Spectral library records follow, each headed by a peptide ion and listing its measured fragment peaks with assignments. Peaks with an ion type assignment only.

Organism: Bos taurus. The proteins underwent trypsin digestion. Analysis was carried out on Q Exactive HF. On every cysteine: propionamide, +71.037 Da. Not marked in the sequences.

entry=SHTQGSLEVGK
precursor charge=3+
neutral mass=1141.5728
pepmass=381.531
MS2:
(84.045,347) (immonium E-H2O); (84.081,717) (immonium K-NH3); (86.097,905) (immonium L/I); (101.071,135) (immonium Q); (102.055,543) (immonium E); (110.071,870) (immonium H); (129.102,999) (y1-H2O); (130.086,262) (y1-NH3); (147.113,720) (y1); (204.135,382) (y2)
(225.098,215) (b2); (240.134,326) (internal-GSL-H2O); (258.146,165) (internal-GSL); (303.202,353) (y3); (414.233,248) (y4-H2O); (432.241,303) (y4); (470.236,669) (b9²⁺); (545.330,164) (y5); (580.249,160) (b6-H2O)
Confidence in the match: almost certain, 99%

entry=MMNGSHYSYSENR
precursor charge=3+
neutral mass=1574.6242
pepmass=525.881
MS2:
(110.071,338) (immonium H); (136.076,279) (immonium Y); (175.119,233) (y1); (225.100,302) (internal-SH); (235.093,780) (a2); (289.162,438) (y2); (505.230,271) (y4); (528.229,330) (y8²⁺); (600.256,311) (y10²⁺); (648.768,232) (y11-NH3²⁺)
(657.276,381) (y11²⁺); (657.775,581) (y11²⁺ 13C); (668.307,236) (y5); (714.285,298) (y12-NH3²⁺); (722.794,373) (y12²⁺); (755.333,768) (y6); (918.400,999) (y7)
Confidence in the match: almost certain, 99%

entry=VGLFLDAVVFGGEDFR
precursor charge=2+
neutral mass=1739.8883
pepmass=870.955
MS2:
(120.081,776) (immonium F); (129.102,401) (a2); (171.113,180) (internal-GL); (175.119,394) (y1); (233.165,171) (internal-LF-CO); (261.160,208) (internal-LF); (270.181,421) (b3); (318.182,274) (internal-GLF); (322.187,863) (y2); (376.189,115) (internal-FLD)
(389.254,192) (a4); (417.252,182) (b4); (431.267,121) (internal-GLFL); (437.215,104) (y3); (540.261,149) (y10-NH3²⁺); (623.279,134) (y5); (680.300,469) (y6); (716.388,132) (b7); (827.363,700) (y7); (926.434,999) (y8)
(1025.503,483) (y9); (1096.543,604) (y10); (1211.571,773) (y11); (1324.651,431) (y12); (1471.733,108) (y13)
Confidence in the match: almost certain, 99%

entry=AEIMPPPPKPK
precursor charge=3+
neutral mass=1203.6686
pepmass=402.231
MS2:
(84.081,228) (immonium K-NH3); (86.097,999) (immonium L/I); (102.055,203) (immonium E); (104.053,227) (immonium M); (129.102,212) (y1-H2O); (130.087,118) (y1-NH3); (147.113,170) (y1); (167.119,49) (internal-PP-CO); (173.092,566) (a2); (195.114,79) (internal-PP)
(201.087,426) (b2); (201.106,59) (internal-MP-CO); (215.139,32) (internal-EI-CO); (217.137,217) (internal-IM-CO); (226.155,135) (y2-H2O); (229.101,54) (internal-MP); (243.135,45) (internal-EI); (244.166,211) (y2); (245.132,72) (internal-IM); (283.687,115) (y5²⁺)
(314.170,156) (b3); (323.208,202) (internal-PPK); (332.213,336) (y6²⁺); (380.739,661) (y7²⁺); (420.263,35) (internal-PPPK); (445.213,83) (b4); (469.312,168) (y4); (542.263,52) (b5); (566.365,467) (y5); (663.419,361) (y6)
(760.474,218) (y7)
Confidence in the match: almost certain, 99%

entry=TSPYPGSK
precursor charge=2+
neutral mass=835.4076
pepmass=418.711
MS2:
(70.066,404) (immonium P); (74.061,203) (a1); (84.081,275) (immonium K-NH3); (129.102,349) (y1-H2O); (130.086,132) (y1-NH3); (136.076,136) (immonium Y); (145.060,43) (internal-GS); (147.113,333) (y1); (161.092,686) (a2); (167.081,152) (internal-SP-H2O)
(185.092,46) (internal-SP); (189.087,414) (b2); (216.136,63) (y2-H2O); (233.128,291) (internal-PY-CO); (261.124,189) (internal-PY); (291.166,59) (y3); (324.671,645) (y6²⁺); (368.185,48) (y7²⁺); (370.209,55) (y4-H2O); (388.220,999) (y4)
(551.282,103) (y5); (648.334,266) (y6)
Confidence in the match: almost certain, 99%